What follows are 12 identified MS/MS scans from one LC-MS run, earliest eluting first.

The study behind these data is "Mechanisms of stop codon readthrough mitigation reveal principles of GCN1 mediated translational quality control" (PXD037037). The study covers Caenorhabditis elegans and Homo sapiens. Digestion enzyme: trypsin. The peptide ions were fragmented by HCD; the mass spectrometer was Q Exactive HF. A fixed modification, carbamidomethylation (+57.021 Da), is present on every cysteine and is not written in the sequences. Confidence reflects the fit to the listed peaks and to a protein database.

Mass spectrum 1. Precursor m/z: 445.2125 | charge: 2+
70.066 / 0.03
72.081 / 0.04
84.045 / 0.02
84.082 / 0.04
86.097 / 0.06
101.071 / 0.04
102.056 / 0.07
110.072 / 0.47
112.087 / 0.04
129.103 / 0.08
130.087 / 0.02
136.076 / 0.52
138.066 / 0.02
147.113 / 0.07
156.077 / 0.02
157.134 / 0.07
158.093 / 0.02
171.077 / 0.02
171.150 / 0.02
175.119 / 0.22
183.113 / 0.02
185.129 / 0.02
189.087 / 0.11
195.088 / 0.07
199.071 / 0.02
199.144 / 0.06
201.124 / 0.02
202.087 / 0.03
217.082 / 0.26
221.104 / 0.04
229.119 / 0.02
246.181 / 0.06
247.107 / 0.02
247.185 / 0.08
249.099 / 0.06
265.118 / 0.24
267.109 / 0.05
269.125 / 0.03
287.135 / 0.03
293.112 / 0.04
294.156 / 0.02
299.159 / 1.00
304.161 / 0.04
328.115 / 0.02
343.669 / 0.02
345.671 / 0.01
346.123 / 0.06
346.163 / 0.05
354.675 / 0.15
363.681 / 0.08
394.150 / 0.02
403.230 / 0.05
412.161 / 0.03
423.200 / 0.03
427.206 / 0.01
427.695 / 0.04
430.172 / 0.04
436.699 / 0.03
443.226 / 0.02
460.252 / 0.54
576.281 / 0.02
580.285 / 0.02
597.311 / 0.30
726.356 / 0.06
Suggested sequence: YEHGVER
How sure: 0.99
Modified residues: none
Molecular formula: C38H56N12O13
Calculated monoisotopic mass: 888.4090 Da
Intensity explained: 75%
Bond coverage: 6 of 6
Taxon: Caenorhabditis elegans
Identified fragments: [(72.081, "immonium V"), (84.045, "immonium E-H2O"), (102.056, "immonium E"), (110.072, "immonium H"), (112.087, "immonium R-NH3"), (136.076, "immonium Y"), (158.093, "y1-NH3"), (175.119, "y1"), (195.088, "internal-HG"), (201.124, "internal-VE-CO"), (229.119, "internal-VE"), (249.099, "internal-EH-H2O"), (265.118, "a2"), (267.109, "internal-EH"), (287.135, "y2-NH3"), (293.112, "b2"), (294.156, "internal-HGV"), (299.159, "y5++"), (304.161, "y2"), (354.675, "y6-H2O++"), (363.681, "y6++"), (403.230, "y3"), (412.161, "b3-H2O"), (423.200, "internal-EHGV"), (430.172, "b3"), (436.699, "p-NH3++"), (443.226, "y4-NH3"), (460.252, "y4"), (580.285, "y5-NH3"), (597.311, "y5"), (726.356, "y6")]

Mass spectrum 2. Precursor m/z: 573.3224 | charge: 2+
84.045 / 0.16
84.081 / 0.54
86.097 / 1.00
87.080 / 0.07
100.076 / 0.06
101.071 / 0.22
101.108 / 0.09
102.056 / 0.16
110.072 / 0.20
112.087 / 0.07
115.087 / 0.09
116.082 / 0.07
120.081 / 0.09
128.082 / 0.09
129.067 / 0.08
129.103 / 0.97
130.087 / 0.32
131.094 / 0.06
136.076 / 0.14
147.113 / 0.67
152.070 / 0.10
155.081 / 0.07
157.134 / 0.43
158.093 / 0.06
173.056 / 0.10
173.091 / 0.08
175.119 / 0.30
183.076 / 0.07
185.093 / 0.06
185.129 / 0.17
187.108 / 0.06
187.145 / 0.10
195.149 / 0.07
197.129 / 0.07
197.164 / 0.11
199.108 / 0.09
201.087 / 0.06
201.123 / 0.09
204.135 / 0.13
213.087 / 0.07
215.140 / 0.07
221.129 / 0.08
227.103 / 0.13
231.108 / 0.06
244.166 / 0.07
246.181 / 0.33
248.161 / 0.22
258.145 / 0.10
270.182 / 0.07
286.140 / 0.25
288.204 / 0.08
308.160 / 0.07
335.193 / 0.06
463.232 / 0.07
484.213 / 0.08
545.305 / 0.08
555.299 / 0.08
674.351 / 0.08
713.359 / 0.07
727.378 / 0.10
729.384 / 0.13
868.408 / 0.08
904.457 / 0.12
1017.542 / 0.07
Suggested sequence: KIEAQLANMK
How sure: 0.90
Modified residues: none
Molecular formula: C49H88N14O15S
Calculated monoisotopic mass: 1144.6274 Da
Intensity explained: 44%
Bond coverage: 4 of 9
Taxon: Caenorhabditis elegans
Identified fragments: [(84.045, "immonium E-H2O"), (84.081, "immonium K-NH3"), (86.097, "immonium L/I"), (101.071, "immonium Q"), (101.108, "a1"), (102.056, "immonium E"), (129.103, "y1-H2O"), (130.087, "y1-NH3"), (147.113, "y1"), (463.232, "y4"), (904.457, "y8"), (1017.542, "y9")]

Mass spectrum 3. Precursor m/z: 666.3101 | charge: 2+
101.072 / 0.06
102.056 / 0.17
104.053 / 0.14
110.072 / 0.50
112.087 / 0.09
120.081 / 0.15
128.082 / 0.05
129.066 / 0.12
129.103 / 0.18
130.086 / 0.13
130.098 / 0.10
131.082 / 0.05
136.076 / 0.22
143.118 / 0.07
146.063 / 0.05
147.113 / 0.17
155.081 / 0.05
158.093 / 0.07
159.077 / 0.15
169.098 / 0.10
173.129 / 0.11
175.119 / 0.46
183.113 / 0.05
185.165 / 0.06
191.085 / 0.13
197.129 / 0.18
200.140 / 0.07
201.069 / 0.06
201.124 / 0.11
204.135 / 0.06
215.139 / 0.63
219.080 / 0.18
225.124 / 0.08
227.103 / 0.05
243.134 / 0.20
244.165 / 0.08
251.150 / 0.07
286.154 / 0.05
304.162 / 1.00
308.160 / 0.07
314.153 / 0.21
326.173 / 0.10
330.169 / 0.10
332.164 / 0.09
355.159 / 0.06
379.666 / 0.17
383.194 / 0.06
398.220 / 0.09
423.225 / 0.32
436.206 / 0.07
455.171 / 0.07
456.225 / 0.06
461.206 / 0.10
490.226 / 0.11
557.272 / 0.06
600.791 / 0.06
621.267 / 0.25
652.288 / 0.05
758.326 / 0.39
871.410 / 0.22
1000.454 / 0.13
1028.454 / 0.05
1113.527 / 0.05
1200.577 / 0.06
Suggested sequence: MSLELHMADER
How sure: 0.99
Modified residues: none
Molecular formula: C54H90N16O19S2
Calculated monoisotopic mass: 1330.6010 Da
Intensity explained: 68%
Bond coverage: 9 of 10
Taxon: Caenorhabditis elegans
Identified fragments: [(102.056, "immonium E"), (104.053, "immonium M"), (110.072, "immonium H"), (112.087, "immonium R-NH3"), (158.093, "y1-NH3"), (173.129, "internal-SL-CO"), (175.119, "y1"), (183.113, "internal-SL-H2O"), (191.085, "a2"), (201.069, "b2-H2O"), (201.124, "internal-SL"), (215.139, "internal-LE-CO"), (219.080, "b2"), (225.124, "internal-LE-H2O"), (243.134, "internal-LE"), (251.150, "internal-LH"), (286.154, "y2-H2O"), (304.162, "y2"), (314.153, "b3-H2O"), (330.169, "internal-SLE"), (332.164, "b3"), (379.666, "y6++"), (436.206, "y7++"), (455.171, "internal-HMAD"), (461.206, "b4"), (490.226, "y4"), (557.272, "y9++"), (600.791, "y10++"), (621.267, "y5"), (758.326, "y6"), (871.410, "y7"), (1000.454, "y8"), (1028.454, "b9"), (1113.527, "y9"), (1200.577, "y10")]

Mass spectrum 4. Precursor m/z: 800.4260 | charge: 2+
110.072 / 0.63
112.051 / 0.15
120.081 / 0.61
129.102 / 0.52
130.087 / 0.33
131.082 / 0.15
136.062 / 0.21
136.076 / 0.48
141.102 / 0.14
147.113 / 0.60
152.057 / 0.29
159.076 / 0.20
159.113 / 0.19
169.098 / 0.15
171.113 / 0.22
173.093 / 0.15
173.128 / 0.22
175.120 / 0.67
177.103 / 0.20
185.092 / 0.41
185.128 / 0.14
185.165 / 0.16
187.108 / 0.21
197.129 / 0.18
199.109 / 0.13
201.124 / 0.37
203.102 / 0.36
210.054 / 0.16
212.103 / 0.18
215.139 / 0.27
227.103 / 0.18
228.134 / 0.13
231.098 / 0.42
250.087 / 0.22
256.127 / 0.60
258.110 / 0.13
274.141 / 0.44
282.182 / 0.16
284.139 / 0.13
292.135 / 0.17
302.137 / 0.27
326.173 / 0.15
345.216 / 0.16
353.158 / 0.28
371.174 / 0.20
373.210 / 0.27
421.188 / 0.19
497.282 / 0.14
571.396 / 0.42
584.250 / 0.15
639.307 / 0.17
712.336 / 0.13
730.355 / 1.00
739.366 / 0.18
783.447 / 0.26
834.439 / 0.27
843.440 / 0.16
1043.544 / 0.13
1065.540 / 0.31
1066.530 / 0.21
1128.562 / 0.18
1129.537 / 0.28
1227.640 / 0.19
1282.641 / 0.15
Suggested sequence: TTAVVDGLIPGHEYK
How sure: 0.99
Modified residues: none
Molecular formula: C72H114N18O23
Calculated monoisotopic mass: 1598.8304 Da
Intensity explained: 39%
Bond coverage: 7 of 14
Taxon: Caenorhabditis elegans
Identified fragments: [(110.072, "immonium H"), (129.102, "y1-H2O"), (130.087, "y1-NH3"), (136.076, "immonium Y"), (147.113, "y1"), (185.092, "b2-H2O"), (203.102, "b2"), (256.127, "b3-H2O"), (274.141, "b3"), (345.216, "a4"), (373.210, "b4"), (584.250, "internal-PGHEY"), (712.336, "y6-H2O"), (730.355, "y6"), (843.440, "y7"), (1128.562, "y10"), (1227.640, "y11")]

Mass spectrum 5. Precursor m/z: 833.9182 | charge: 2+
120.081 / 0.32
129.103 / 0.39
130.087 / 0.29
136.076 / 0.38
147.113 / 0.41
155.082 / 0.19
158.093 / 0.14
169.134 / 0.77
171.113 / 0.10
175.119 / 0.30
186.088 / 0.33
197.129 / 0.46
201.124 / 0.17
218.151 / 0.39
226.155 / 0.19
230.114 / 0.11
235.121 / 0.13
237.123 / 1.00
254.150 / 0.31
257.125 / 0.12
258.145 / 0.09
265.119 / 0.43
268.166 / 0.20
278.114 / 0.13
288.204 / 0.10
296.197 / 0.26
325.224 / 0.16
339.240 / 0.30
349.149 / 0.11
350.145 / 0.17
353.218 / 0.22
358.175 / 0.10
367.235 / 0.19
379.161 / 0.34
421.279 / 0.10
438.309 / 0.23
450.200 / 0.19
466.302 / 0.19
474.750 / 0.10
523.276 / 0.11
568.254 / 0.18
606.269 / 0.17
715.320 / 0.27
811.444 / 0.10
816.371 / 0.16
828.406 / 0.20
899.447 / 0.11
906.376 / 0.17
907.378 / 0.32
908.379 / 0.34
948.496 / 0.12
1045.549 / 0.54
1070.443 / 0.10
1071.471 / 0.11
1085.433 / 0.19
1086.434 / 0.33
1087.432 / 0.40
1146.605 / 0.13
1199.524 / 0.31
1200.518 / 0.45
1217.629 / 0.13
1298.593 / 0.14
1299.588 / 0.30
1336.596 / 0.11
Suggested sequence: TYNAATPHDFAFIAK
How sure: 0.99
Modified residues: none
Molecular formula: C78H111N19O22
Calculated monoisotopic mass: 1665.8151 Da
Intensity explained: 42%
Bond coverage: 10 of 14
Taxon: Caenorhabditis elegans
Identified fragments: [(120.081, "immonium F"), (129.103, "y1-H2O"), (130.087, "y1-NH3"), (136.076, "immonium Y"), (147.113, "y1"), (201.124, "y2-NH3"), (218.151, "y2"), (237.123, "a2"), (257.125, "internal-NAA"), (265.119, "b2"), (349.149, "internal-YNA"), (350.145, "internal-PHD"), (358.175, "internal-NAAT"), (379.161, "b3"), (450.200, "b4"), (474.750, "y8++"), (523.276, "y9++"), (568.254, "internal-PHDFA"), (715.320, "internal-PHDFAF"), (811.444, "y7"), (948.496, "y8"), (1045.549, "y9"), (1146.605, "y10"), (1217.629, "y11"), (1336.596, "b12")]

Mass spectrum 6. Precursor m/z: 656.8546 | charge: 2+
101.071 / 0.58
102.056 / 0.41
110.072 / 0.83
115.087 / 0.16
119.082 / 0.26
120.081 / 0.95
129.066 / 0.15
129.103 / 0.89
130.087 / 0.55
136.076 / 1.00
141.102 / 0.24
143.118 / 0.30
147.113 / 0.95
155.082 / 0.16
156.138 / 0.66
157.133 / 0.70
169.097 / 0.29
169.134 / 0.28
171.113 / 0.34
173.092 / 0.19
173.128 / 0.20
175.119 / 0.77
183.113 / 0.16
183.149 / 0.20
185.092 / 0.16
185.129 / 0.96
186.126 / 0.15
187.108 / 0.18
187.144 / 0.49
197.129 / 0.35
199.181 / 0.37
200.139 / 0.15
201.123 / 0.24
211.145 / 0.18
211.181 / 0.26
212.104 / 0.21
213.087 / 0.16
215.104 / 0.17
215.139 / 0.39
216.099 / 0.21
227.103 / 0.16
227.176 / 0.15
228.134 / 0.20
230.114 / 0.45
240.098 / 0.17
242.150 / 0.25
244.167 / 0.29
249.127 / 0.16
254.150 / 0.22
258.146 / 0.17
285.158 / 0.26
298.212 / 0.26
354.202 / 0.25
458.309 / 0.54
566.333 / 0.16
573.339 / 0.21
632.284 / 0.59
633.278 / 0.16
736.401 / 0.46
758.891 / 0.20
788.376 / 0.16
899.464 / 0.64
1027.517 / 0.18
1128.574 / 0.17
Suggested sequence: IATQYYDGLIR
How sure: 0.90
Modified residues: none
Molecular formula: C60H93N15O18
Calculated monoisotopic mass: 1311.6823 Da
Intensity explained: 28%
Bond coverage: 7 of 10
Taxon: Caenorhabditis elegans
Identified fragments: [(101.071, "immonium Q"), (136.076, "immonium Y"), (157.133, "a2"), (175.119, "y1"), (185.129, "b2"), (458.309, "y4"), (573.339, "y5"), (736.401, "y6"), (899.464, "y7"), (1027.517, "y8"), (1128.574, "y9")]

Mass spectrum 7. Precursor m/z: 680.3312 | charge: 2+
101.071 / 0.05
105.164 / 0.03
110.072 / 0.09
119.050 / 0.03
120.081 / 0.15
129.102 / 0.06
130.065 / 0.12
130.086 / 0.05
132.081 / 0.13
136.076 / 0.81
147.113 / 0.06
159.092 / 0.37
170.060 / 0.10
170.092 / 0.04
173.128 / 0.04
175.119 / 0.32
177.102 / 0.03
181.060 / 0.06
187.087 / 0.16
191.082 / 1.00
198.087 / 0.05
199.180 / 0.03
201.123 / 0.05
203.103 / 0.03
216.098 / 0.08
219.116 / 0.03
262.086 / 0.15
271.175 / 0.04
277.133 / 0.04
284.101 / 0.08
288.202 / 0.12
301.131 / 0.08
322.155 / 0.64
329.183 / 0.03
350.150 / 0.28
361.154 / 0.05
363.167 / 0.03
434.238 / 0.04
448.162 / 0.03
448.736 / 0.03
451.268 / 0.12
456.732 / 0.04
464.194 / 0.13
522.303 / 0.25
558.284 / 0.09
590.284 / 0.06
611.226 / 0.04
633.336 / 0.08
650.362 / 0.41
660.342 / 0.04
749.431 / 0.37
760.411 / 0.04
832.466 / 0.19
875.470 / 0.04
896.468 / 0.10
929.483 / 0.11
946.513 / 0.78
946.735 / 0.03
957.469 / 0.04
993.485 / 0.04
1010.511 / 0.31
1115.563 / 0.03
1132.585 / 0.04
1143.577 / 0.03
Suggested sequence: YWNM[Oxidation]VQAYLR
How sure: 0.99
Modified residues: oxidation on M4
Molecular formula: C63H90N16O16S
Calculated monoisotopic mass: 1358.6441 Da
Intensity explained: 66%
Bond coverage: 8 of 9
Taxon: Caenorhabditis elegans
Identified fragments: [(101.071, "immonium Q"), (136.076, "immonium Y"), (159.092, "immonium W"), (175.119, "y1"), (262.086, "internal-NM[Oxidation]"), (271.175, "y2-NH3"), (288.202, "y2"), (301.131, "internal-WN"), (322.155, "a2"), (350.150, "b2"), (361.154, "internal-NM[Oxidation]V"), (363.167, "internal-QAY"), (434.238, "y3-NH3"), (448.162, "internal-WNM[Oxidation]"), (448.736, "y7++"), (451.268, "y3"), (464.194, "b3"), (522.303, "y4"), (590.284, "y9-NH3++"), (611.226, "b4"), (633.336, "y5-NH3"), (650.362, "y5"), (749.431, "y6"), (832.466, "y7-CH4SO"), (896.468, "y7"), (946.513, "y8-CH4SO"), (993.485, "y8-NH3"), (1010.511, "y8"), (1132.585, "y9-CH4SO")]

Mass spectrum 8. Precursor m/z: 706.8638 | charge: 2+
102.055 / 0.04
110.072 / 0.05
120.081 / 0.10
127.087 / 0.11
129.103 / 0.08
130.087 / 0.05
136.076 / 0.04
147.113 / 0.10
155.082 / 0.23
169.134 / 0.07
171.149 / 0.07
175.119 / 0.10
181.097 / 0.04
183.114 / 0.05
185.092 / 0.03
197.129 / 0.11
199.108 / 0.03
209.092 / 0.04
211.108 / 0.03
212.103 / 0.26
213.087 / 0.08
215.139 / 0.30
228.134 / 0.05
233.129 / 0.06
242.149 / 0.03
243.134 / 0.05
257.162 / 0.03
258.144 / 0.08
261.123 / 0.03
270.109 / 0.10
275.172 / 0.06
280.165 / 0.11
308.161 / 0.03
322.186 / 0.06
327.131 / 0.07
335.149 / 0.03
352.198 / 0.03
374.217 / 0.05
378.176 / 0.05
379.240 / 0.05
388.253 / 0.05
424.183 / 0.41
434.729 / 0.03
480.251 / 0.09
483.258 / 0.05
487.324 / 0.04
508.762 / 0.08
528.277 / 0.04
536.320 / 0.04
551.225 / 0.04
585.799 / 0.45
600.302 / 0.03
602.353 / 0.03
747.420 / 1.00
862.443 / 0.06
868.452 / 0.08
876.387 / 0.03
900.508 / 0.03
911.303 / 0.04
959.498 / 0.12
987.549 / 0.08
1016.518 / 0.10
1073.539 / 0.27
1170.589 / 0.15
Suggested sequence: ELPGGPDPNTIFR
How sure: 0.99
Modified residues: none
Molecular formula: C63H97N17O20
Calculated monoisotopic mass: 1411.7096 Da
Intensity explained: 68%
Bond coverage: 9 of 12
Taxon: Caenorhabditis elegans
Identified fragments: [(102.055, "a1"), (120.081, "immonium F"), (127.087, "internal-PG-CO"), (155.082, "internal-PG"), (175.119, "y1"), (185.092, "internal-PD-CO"), (212.103, "internal-PN"), (213.087, "internal-PD"), (215.139, "a2"), (243.134, "b2"), (270.109, "internal-GPD"), (322.186, "y2"), (327.131, "internal-DPN"), (424.183, "internal-PDPN"), (480.251, "y8++"), (508.762, "y9++"), (536.320, "y4"), (585.799, "y11++"), (747.420, "y6"), (862.443, "y7"), (959.498, "y8"), (1016.518, "y9"), (1073.539, "y10"), (1170.589, "y11")]

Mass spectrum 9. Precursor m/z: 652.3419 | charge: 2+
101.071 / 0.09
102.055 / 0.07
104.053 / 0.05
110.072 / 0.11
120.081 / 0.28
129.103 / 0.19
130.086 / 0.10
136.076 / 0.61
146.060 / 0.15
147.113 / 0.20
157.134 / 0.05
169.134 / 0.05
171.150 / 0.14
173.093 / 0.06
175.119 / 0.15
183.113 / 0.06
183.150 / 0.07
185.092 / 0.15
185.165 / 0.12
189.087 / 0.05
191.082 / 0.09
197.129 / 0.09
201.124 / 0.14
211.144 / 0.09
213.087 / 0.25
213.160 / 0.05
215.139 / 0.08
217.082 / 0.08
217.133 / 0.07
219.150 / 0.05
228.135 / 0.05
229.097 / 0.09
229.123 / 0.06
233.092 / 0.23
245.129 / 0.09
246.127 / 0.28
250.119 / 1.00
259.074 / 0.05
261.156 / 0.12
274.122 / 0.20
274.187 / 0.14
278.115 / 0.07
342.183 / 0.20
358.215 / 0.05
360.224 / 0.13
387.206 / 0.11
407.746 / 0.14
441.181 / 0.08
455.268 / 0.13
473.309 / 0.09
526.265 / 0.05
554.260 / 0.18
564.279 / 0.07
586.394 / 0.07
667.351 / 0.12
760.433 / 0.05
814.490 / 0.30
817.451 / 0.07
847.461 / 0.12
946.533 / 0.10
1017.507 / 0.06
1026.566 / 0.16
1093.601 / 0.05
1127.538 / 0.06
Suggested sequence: NYPDPMLIVNK
How sure: 0.99
Modified residues: none
Molecular formula: C59H94N14O17S
Calculated monoisotopic mass: 1302.6642 Da
Intensity explained: 47%
Bond coverage: 7 of 10
Taxon: Caenorhabditis elegans
Identified fragments: [(104.053, "immonium M"), (129.103, "y1-H2O"), (130.086, "y1-NH3"), (136.076, "immonium Y"), (147.113, "y1"), (250.119, "a2"), (261.156, "y2"), (278.115, "b2"), (342.183, "internal-PML"), (358.215, "internal-MLI"), (360.224, "y3"), (407.746, "y7++"), (441.181, "internal-PDPM"), (455.268, "internal-PMLI"), (473.309, "y4"), (554.260, "internal-PDPML"), (586.394, "y5"), (667.351, "internal-PDPMLI"), (814.490, "y7"), (1026.566, "y9")]

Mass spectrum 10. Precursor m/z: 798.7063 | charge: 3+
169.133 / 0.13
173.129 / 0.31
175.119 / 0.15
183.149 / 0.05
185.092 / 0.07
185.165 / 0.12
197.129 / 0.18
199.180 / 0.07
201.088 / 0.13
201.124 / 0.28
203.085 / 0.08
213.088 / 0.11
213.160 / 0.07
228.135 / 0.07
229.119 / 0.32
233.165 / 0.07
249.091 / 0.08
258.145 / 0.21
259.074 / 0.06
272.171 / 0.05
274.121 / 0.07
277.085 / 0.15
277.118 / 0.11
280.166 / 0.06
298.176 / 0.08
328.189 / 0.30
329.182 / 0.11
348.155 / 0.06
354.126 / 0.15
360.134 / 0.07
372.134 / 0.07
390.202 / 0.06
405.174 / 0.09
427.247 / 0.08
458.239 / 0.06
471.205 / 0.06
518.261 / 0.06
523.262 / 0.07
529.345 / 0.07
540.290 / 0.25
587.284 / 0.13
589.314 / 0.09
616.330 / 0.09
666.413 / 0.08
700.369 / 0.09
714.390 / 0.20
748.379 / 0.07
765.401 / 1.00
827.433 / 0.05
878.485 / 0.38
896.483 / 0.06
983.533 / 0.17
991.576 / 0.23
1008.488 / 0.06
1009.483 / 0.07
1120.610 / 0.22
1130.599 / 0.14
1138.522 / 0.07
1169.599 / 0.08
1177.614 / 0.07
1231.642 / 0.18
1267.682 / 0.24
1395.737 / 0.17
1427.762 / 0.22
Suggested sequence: M[Oxidation]ETEEMAEPVTFSTEHLLQR
How sure: 0.85
Modified residues: oxidation on M1
Molecular formula: C101H160N26O37S2
Calculated monoisotopic mass: 2393.0879 Da
Intensity explained: 26%
Bond coverage: 9 of 19
Taxon: Caenorhabditis elegans
Identified fragments: [(175.119, "y1"), (213.088, "b2-CH4SO"), (249.091, "a2"), (259.074, "b2-H2O"), (277.085, "b2"), (280.166, "internal-PVT-H2O"), (298.176, "internal-PVT"), (529.345, "y4"), (616.330, "y10++"), (666.413, "y5"), (714.390, "y12++"), (878.485, "y7-H2O"), (896.483, "y7"), (983.533, "y8"), (1130.599, "y9"), (1231.642, "y10"), (1427.762, "y12")]
Likely interfering peptide: TVGAFEILPQPGPNR, charge 2, m/z 798.43; its peaks: b2 201.124, b3 258.145, b4 329.182, y5 540.290, y7 765.401, y9 991.576, y10 1120.610, y11 1267.682, y13 1395.737

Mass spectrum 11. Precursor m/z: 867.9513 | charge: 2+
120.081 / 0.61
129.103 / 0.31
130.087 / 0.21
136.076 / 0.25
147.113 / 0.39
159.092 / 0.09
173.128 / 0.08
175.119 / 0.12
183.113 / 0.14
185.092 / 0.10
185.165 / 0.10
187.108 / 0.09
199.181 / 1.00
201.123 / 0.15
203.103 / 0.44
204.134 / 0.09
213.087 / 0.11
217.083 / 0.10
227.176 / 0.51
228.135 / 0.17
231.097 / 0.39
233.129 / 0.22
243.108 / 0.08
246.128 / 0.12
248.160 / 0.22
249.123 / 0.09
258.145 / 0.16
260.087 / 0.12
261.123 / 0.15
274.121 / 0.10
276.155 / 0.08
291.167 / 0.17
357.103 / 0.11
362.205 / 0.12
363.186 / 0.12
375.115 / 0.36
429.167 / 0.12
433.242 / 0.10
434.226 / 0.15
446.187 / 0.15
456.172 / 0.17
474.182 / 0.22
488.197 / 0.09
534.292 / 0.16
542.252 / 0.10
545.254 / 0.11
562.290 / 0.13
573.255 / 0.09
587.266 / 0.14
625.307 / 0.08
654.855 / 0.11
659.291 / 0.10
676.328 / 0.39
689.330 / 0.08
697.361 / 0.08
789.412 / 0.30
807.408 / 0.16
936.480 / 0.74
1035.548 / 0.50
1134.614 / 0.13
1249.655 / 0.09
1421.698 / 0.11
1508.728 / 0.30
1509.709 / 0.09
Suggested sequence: LLSGDDVVFLNQADTK
How sure: 0.99
Modified residues: none
Molecular formula: C76H123N19O27
Calculated monoisotopic mass: 1733.8836 Da
Intensity explained: 62%
Bond coverage: 13 of 15
Taxon: Caenorhabditis elegans
Identified fragments: [(120.081, "immonium F"), (129.103, "y1-H2O"), (130.087, "y1-NH3"), (147.113, "y1"), (173.128, "internal-LS-CO"), (183.113, "internal-LS-H2O"), (199.181, "a2"), (201.123, "internal-LS"), (217.083, "internal-DT"), (227.176, "b2"), (228.135, "internal-LN"), (243.108, "internal-NQ"), (248.160, "y2"), (258.145, "internal-LSG"), (260.087, "internal-SGD"), (363.186, "y3"), (375.115, "internal-SGDD"), (434.226, "y4"), (545.254, "y5-NH3"), (562.290, "y5"), (659.291, "y6-NH3"), (676.328, "y6"), (789.412, "y7"), (936.480, "y8"), (1035.548, "y9"), (1134.614, "y10"), (1249.655, "y11"), (1421.698, "y13"), (1508.728, "y14")]

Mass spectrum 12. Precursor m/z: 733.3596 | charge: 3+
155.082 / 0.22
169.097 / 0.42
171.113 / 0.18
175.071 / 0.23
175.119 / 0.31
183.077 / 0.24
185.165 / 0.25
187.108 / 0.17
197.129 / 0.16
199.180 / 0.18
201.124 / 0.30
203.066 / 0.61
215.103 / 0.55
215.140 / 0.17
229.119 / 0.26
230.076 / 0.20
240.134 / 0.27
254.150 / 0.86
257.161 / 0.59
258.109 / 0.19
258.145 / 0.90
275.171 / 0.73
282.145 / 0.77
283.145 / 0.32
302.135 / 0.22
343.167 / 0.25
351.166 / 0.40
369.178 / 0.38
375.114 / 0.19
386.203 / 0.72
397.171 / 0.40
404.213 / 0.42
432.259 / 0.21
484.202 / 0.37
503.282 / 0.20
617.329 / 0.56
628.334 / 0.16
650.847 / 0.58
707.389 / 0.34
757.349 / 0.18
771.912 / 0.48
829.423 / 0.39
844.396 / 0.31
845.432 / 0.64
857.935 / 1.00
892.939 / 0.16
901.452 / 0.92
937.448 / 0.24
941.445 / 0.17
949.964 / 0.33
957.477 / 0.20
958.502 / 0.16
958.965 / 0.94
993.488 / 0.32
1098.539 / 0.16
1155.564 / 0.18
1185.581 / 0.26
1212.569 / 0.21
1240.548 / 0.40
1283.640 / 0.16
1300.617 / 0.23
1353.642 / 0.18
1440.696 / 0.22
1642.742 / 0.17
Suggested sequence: [Gln->pyro-Glu]-QAVDSGDEIGRELLDNVEQK
How sure: 0.99
Modified residues: cyclisation to pyroglutamate on the N-terminus
Molecular formula: C91H148N26O37
Calculated monoisotopic mass: 2197.0499 Da
Intensity explained: 73%
Bond coverage: 14 of 19
Taxon: Caenorhabditis elegans
Identified fragments: [(155.082, "a2"), (171.113, "internal-AV"), (175.071, "internal-DS-CO"), (183.077, "b2"), (187.108, "internal-VD-CO"), (201.124, "internal-LD-CO"), (203.066, "internal-DS"), (215.103, "internal-VD"), (229.119, "internal-LD"), (230.076, "internal-DN"), (254.150, "a3"), (257.161, "y2-H2O"), (258.109, "internal-EQ"), (258.145, "y2-NH3"), (275.171, "y2"), (282.145, "b3"), (302.135, "internal-VDS"), (369.178, "a4"), (375.114, "internal-DSGD"), (386.203, "y3-H2O"), (397.171, "b4"), (404.213, "y3"), (484.202, "b5"), (503.282, "y4"), (617.329, "y5"), (650.847, "y11++"), (707.389, "y12++"), (771.912, "y13++"), (829.423, "y14++"), (845.432, "y7"), (857.935, "y15++"), (892.939, "y16-NH3++"), (901.452, "y16++"), (949.964, "y17-H2O++"), (958.965, "y17++"), (1240.548, "b12"), (1353.642, "b13")]